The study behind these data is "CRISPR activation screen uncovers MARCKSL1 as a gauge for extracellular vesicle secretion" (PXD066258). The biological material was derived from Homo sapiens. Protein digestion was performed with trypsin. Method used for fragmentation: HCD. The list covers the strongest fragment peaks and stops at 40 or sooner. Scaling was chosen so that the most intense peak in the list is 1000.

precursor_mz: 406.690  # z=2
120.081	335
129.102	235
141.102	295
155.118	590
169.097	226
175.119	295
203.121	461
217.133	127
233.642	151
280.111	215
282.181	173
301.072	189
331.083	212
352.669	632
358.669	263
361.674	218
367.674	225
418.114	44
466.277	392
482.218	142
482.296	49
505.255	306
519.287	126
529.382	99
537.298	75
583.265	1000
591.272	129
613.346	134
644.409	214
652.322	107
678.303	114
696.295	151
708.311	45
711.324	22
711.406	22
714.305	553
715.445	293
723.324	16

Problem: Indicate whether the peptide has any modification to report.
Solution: Yes. Modification entry: carbamidomethylation on C6.

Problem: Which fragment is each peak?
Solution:
mz,ion
175.119,y(1)
482.218,y(3)
583.265,y(4)
711.324,y(6)
120.081,immonium F

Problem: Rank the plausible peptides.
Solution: TGATFC(+57.02)R [probable, 95%]